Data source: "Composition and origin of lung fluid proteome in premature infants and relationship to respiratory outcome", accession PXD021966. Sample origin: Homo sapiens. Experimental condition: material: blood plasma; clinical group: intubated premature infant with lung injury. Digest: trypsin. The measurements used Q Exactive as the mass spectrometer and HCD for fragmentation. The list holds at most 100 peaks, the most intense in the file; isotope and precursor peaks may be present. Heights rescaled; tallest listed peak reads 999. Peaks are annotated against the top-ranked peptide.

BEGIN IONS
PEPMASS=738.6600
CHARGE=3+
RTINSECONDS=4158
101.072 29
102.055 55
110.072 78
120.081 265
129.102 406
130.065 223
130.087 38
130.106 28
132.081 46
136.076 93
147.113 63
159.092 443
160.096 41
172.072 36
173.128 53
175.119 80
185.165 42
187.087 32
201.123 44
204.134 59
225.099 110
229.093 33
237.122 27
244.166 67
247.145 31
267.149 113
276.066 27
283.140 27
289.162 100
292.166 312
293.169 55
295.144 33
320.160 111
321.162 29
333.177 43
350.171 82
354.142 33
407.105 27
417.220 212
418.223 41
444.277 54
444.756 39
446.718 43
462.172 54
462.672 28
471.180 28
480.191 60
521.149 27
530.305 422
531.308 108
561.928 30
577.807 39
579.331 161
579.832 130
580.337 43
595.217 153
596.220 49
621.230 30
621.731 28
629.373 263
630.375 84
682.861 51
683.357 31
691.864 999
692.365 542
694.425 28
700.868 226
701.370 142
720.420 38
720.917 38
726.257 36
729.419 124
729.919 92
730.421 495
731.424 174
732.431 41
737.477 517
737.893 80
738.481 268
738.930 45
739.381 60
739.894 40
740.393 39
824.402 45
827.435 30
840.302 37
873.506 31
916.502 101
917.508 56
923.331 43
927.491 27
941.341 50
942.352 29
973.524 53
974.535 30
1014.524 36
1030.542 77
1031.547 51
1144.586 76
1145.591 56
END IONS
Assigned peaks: y1 +R = 175.119, y2 +N = 289.162, y3 +Q = 417.220, y4 +I = 530.305, y5 +V = 629.373, y6 +T = 730.421, y7 +W = 916.502, y8 +G = 973.524, y9 +G = 1030.542, y10 +N = 1144.586, b2 +[+57.0215]-VY = 320.160, b3 +C[+57.0215] = 480.191, b4 +D = 595.217, b5 +M = 726.257, b6 +N = 840.302, b7 +T = 941.341, b7-H2O = 923.331, a1 = 129.102, a2 = 292.166, internal NG = 172.072, internal TV-CO = 173.128, internal TV = 201.123, internal NGG = 229.093, internal C[+57.0215]D = 276.066, internal C[+57.0215]DM = 407.105, internal C[+57.0215]DMN = 521.149, immonium Q = 101.072, immonium E = 102.055, immonium Y = 136.076, immonium W = 159.092, a1 isotope = 130.106, immonium W isotope = 160.096, a2 isotope = 293.169, b2 isotope = 321.162, y3 isotope = 418.223, y4 isotope = 531.308, b4 isotope = 596.220, y5 isotope = 630.375, y6 isotope = 731.424, y6 2nd isotope = 732.431, y7 isotope = 917.508, b7 isotope = 942.352, y8 isotope = 974.535, y9 isotope = 1031.547, y10 isotope = 1145.591
Peptide: [+57.0215]-VYC[+57.0215]DMNTENGGWTVIQNR [medium, 75%]